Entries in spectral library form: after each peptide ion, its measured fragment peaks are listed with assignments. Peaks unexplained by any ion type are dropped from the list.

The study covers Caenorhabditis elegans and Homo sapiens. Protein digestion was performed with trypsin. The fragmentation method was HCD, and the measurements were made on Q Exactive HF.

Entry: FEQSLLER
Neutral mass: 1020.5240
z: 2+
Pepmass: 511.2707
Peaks
84.045;10 imm. E-H2O
86.097;47 imm. L/I
101.071;15 imm. Q
102.055;10 imm. E
120.081;100 imm. F
175.119;25 y1
199.181;22 LL-CO internal
201.123;5 SL internal
227.176;12 LL internal
249.123;45 a2
277.118;14 b2
286.154;5 y2-H2O
304.161;7 y2
364.210;9 y6-H2O²⁺
417.246;12 y3
530.331;5 y4
617.362;20 y5
727.412;6 y6-H2O
728.395;8 y6-NH3
745.422;29 y6
856.452;4 y7-H2O
874.464;11 y7
//
Estimated probability: 99%

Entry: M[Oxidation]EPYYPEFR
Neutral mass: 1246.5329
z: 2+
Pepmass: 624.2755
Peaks
136.076;16 imm. Y
175.119;14 y1
213.087;6 b2-CH4SO
227.102;7 EP internal
233.129;50 PY-CO internal
249.091;69 a2
259.075;22 b2-H2O
261.124;38 PY internal
277.086;19 b2
305.161;5 y2-NH3
322.187;37 y2
424.186;7 PYY internal
486.233;9 y7²⁺
531.258;14 y4-NH3
548.284;59 y4
694.325;4 y5-NH3
711.346;38 y5
874.414;25 y6
954.441;4 y7-NH3
971.463;100 y7
1100.499;3 y8
//
Estimated probability: 99%

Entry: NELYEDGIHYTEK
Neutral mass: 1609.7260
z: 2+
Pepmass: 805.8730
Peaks
129.102;14 y1-H2O
130.086;10 y1-NH3
136.076;30 imm. Y
147.113;21 y1
216.098;44 a2
226.082;23 b2-H2O
227.066;6 b2-NH3
244.093;100 b2
258.145;7 y2-H2O
301.128;6 HY internal
339.172;8 b3-H2O
357.177;45 b3
377.203;9 y3
540.269;16 y4
677.323;23 y5
847.434;15 y7
962.451;11 y8
1073.500;6 y9-H2O
1091.507;18 y9
1254.572;22 y10
1367.633;8 y11
//
Estimated probability: 99%